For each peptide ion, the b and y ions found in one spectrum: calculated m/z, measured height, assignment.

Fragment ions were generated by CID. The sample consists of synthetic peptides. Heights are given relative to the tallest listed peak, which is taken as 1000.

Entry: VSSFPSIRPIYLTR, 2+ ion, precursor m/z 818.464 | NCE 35
274.140,"28" b3;
276.167,"42" y2;
389.251,"56" y3;
421.208,"14" b4;
437.743,"42" b8^2;
486.269,"14" b9^2;
516.322,"69" y8^2;
542.811,"14" b10^2;
552.314,"83" y4;
559.838,"14" y9^2;
605.293,"28" b6;
608.364,"208" y10^2;
624.343,"69" b11^2;
665.398,"42" y5;
680.885,"28" b12^2;
681.898,"264" y11^2;
718.377,"208" b7;
725.414,"181" y12^2;
731.409,"28" b13^2;
762.451,"1000" y6;
768.930,"319" y13^2;
874.478,"278" b8;
918.552,"292" y7;
971.531,"14" b9;
1084.615,"139" b10;
1215.721,"42" y10;
1247.678,"111" b11;
1360.762,"167" b12;
1362.789,"14" y11;
1461.810,"278" b13

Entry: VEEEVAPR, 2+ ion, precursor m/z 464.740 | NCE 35
175.119,"10" y1;
229.118,"430" b2;
272.172,"240" y2;
343.209,"450" y3;
350.685,"70" y6^2;
358.161,"130" b3;
415.206,"40" y7^2;
442.277,"220" y4;
487.203,"140" b4;
571.320,"210" y5;
586.272,"240" b5;
657.309,"140" b6;
700.362,"1000" y6;
829.405,"50" y7

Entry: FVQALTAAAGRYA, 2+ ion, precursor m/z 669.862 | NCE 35
247.144,"20" b2;
253.118,"160" y2;
375.203,"40" b3;
409.219,"90" y3;
446.240,"50" b4;
447.246,"10" y9^2;
466.241,"400" y4;
537.278,"270" y5;
543.806,"1000" b11^2;
546.793,"50" y11^2;
559.324,"140" b5;
596.328,"50" y12^2;
608.315,"270" y6;
625.338,"840" b12^2;
660.372,"220" b6;
679.352,"160" y7;
731.409,"100" b7;
780.400,"240" y8;
802.446,"140" b8;
873.483,"250" b9;
893.484,"60" y9;
930.504,"70" b10;
964.521,"60" y10;
1086.605,"570" b11;
1092.580,"30" y11

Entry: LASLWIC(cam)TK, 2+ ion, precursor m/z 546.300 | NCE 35
185.128,"130" b2;
248.160,"30" y2;
272.160,"120" b3;
354.181,"20" y5^2;
385.245,"90" b4;
408.191,"270" y3;
454.239,"160" y7^2;
489.758,"20" y8^2;
521.275,"510" y4;
571.324,"160" b5;
684.408,"130" b6;
707.354,"1000" y5;
820.439,"170" y6;
844.439,"30" b7;
907.471,"970" y7;
945.486,"40" b8;
978.508,"70" y8

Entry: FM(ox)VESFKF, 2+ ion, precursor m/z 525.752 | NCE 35
166.086,"90" y1;
294.181,"130" y2;
295.111,"450" b2;
394.180,"170" b3;
441.250,"60" y3;
443.212,"100" b7^2;
452.218,"90" y7^2;
610.254,"80" b5;
657.324,"320" y5;
756.393,"1000" y6;
757.323,"620" b6;
885.417,"170" b7;
903.428,"60" y7

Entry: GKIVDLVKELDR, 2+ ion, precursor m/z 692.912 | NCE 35
290.146,"1000" y2;
299.208,"143" b3;
313.697,"20" b6^2;
363.231,"163" b7^2;
380.222,"61" y6^2;
398.276,"224" b4;
403.230,"224" y3;
427.279,"61" b8^2;
436.764,"41" y7^2;
491.800,"41" b9^2;
494.277,"245" y8^2;
513.303,"326" b5;
532.273,"531" y4;
543.811,"245" y9^2;
548.342,"102" b10^2;
600.353,"1000" y10^2;
605.856,"245" b11^2;
626.387,"184" b6;
660.367,"979" y5;
664.401,"306" y11^2;
725.456,"306" b7;
759.436,"571" y6;
853.551,"122" b8;
872.520,"694" y7;
982.593,"82" b9;
987.547,"898" y8;
1086.615,"694" y9;
1095.677,"143" b10;
1199.699,"122" y10;
1210.704,"388" b11

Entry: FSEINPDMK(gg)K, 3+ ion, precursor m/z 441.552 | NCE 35
147.113,"20" y1;
235.108,"130" b2;
260.649,"40" y3^2;
364.150,"70" b3;
366.689,"1000" y5^2;
389.251,"140" y2;
423.711,"200" y6^2;
477.234,"130" b4;
480.253,"130" y7^2;
520.291,"320" y3;
544.774,"250" y8^2;
588.290,"160" y9^2;
588.771,"110" b9^2;
591.277,"240" b5;
635.318,"60" y4;
732.371,"160" y5;
803.357,"30" b7;
846.414,"20" y6

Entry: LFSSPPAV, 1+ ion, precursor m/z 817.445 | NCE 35
286.176,"60" y3;
383.229,"1000" y4;
470.261,"140" y5;
532.277,"50" b5;
557.293,"60" y6;
629.329,"20" b6;
700.366,"250" b7

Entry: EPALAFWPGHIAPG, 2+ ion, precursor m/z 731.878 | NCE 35
227.103,"10" b2;
244.129,"50" y3;
298.140,"20" b3;
357.213,"20" y4;
411.224,"50" b4;
482.261,"80" b5;
491.251,"10" y9^2;
494.272,"50" y5;
551.294,"30" y6;
553.775,"70" b10^2;
583.311,"80" y11^2;
610.317,"110" b11^2;
618.830,"120" y12^2;
629.329,"150" b6;
645.835,"860" b12^2;
648.346,"1000" y7;
667.356,"60" y13^2;
694.362,"110" b13^2;
815.409,"340" b7;
834.426,"530" y8;
912.461,"20" b8;
969.483,"40" b9;
981.494,"470" y9;
1052.531,"280" y10;
1106.542,"30" b10;
1165.615,"40" y11;
1219.626,"100" b11;
1236.652,"20" y12;
1290.663,"890" b12

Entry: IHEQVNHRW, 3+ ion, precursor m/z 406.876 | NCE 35
205.097,"67" y1;
249.632,"89" y3^2;
251.150,"600" b2;
306.654,"111" y4^2;
356.188,"67" y5^2;
361.198,"156" y2;
380.193,"89" b3;
420.217,"44" y6^2;
484.738,"1000" y7^2;
498.257,"311" y3;
508.251,"378" b4;
553.268,"889" y8^2;
607.320,"67" b5;
612.300,"222" y4;
711.369,"44" y5;
721.363,"22" b6

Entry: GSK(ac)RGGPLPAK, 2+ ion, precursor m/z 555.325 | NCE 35
218.150,"40" y2;
315.203,"450" y3;
398.227,"10" b8^2;
428.287,"10" y4;
446.754,"80" b9^2;
471.267,"40" b4;
482.272,"70" b10^2;
483.298,"40" y9^2;
525.340,"20" y5;
526.814,"20" y10^2;
528.289,"30" b5;
582.361,"20" y6;
585.310,"30" b6;
639.382,"50" y7;
682.363,"20" b7;
795.484,"1000" y8;
963.537,"190" b10

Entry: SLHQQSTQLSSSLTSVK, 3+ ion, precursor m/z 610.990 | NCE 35
201.123,"10" b2;
246.181,"20" y2;
333.213,"120" y3;
338.182,"20" b3;
341.169,"10" b6^2;
361.208,"20" y7^2;
391.693,"40" b7^2;
404.724,"40" y8^2;
434.261,"210" y4;
455.723,"300" b8^2;
461.266,"110" y9^2;
466.241,"20" b4;
512.265,"500" b9^2;
525.295,"110" y10^2;
547.345,"310" y5;
555.781,"270" b10^2;
575.819,"100" y11^2;
594.299,"130" b5;
599.297,"1000" b11^2;
634.377,"290" y6;
642.813,"60" b12^2;
681.331,"100" b6;
683.365,"20" y13^2;
699.355,"120" b13^2;
721.409,"450" y7;
747.394,"10" y14^2;
749.878,"170" b14^2;
782.379,"100" b7;
793.394,"30" b15^2;
808.441,"830" y8;
815.923,"50" y15^2;
842.929,"90" b16^2;
910.438,"170" b8;
921.525,"290" y9;
1023.522,"40" b9;
1049.584,"60" y10